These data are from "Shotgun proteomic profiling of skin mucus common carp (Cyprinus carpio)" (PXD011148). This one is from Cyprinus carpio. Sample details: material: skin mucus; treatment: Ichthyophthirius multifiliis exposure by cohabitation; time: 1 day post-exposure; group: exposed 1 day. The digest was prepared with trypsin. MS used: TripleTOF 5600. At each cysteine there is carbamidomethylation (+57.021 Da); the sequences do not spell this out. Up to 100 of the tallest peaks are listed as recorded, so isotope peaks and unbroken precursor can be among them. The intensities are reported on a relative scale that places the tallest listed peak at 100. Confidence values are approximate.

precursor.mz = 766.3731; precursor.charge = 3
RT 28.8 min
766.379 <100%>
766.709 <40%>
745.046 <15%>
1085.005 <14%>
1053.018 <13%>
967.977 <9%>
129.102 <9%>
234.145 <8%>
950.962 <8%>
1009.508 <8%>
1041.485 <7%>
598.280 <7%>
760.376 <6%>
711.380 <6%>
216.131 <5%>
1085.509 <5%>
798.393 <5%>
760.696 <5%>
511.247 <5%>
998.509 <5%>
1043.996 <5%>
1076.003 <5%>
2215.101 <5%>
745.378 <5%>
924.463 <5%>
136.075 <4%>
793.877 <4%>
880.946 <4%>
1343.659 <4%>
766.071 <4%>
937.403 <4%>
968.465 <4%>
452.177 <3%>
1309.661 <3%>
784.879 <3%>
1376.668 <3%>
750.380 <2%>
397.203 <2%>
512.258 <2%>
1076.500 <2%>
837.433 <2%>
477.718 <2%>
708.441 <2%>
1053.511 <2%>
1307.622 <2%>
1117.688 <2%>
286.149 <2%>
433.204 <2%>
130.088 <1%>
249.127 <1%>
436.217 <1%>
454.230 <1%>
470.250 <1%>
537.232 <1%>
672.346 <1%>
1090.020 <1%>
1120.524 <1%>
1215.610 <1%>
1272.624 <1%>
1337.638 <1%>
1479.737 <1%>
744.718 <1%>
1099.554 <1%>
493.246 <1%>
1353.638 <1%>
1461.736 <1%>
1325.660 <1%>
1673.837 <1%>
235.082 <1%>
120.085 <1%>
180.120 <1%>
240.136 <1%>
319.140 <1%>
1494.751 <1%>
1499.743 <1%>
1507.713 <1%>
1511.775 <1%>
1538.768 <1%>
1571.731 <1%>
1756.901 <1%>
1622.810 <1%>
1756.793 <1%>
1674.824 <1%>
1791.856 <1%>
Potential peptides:
* KSM[Oxidation]SSSSSRPFTSLSLSGGYSK (prob. 99%)
Modified residues: oxidation on M3
Elemental formula: C96H157N27O36S
Monoisotopic mass: 2296.1005 Da
Mass error: -1.3 ppm
Protein match: IF rod domain-containing protein (LOC109047310, A0A8C2BDE3)
Protein's organism: Cyprinus carpio
Peak identities:
1085.01	y21 2+
967.98	y19 2+
129.10	y1-H2O
234.15	y2
950.96	b19 2+
1041.49	y20 2+
598.28	y6
760.38	parent-H2O 3+
711.38	y7
216.13	b2
1085.51	y21 2+ isotope
798.39	y8
760.70	parent-NH3 3+
511.25	y5
998.51	y10
1076.00	b21 2+
924.46	y18 2+
136.08	imm. Y
793.88	b15 2+
880.95	y17 2+
1343.66	y13
937.40	b9-NH3
784.88	b15-H2O 2+
750.38	y14 2+
397.20	y3
1076.50	b21 2+ isotope
837.43	y16 2+
477.72	b9 2+
433.20	internal-PFTS
130.09	y1-NH3
436.22	y4-H2O
454.23	y4
537.23	b5
672.35	y13 2+
1099.55	y11
493.25	y5-H2O
1325.66	y13-H2O
1673.84	y16
1499.74	b14